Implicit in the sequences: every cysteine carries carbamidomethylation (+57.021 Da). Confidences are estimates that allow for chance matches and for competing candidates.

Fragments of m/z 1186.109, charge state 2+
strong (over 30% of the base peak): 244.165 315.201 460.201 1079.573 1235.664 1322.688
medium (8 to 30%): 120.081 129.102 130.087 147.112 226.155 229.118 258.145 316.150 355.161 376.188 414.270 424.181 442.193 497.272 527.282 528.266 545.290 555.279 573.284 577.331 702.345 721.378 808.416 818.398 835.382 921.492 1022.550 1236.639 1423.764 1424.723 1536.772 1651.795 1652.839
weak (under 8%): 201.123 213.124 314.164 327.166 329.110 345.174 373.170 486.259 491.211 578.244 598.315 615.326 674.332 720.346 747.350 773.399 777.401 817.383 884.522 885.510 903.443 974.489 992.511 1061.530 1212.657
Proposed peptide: SGLSDLFDLTSGVGTLSGSYVAPK 0.99
Modifications: none; Explained intensity: 71%; Backbone bonds with an ion: 18 of 23; Species: Homo sapiens; Measured neutral mass: 2370.203 Da; Order not shown by the fragments: S1-L3, L9-T10, G12-V13, G18-S19
Ion assignments: 244.165 is y2+ | 1079.573 is y11+ | 315.201 is y3+ | 1235.664 is y13+ | 1322.688 is y14+ | 460.201 is b5+ | 442.193 is b5-H2O+ | 808.416 is y8+ | 555.279 is b6-H2O+ | 721.378 is y7+ | 258.145 is b3+ | 414.270 is y4+ | 573.284 is b6+ | 921.492 is y9+ | 316.150 is int LSD | 577.331 is y5+ | 835.382 is b8+ | 702.345 is b7-H2O+ | 376.188 is int DLF | 129.102 is y1-H2O+ | 120.081 is imm. F | 147.112 is y1+ | 545.290 is a6+ | 226.155 is y2-H2O+ | 130.087 is y1-NH3+ | 1022.550 is y10+ | 229.118 is int DL | 817.383 is b8-H2O+ | 327.166 is b4-H2O+ | 720.346 is b7+ | 201.123 is int LS | 373.170 is int GLSD | 345.174 is b4+ | 491.211 is int DLFD

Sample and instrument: Biological source: Homo sapiens. Experimental condition: material: breast tumour tissue (FFPE) spiked with super-SILAC mix. Method used for fragmentation: HCD.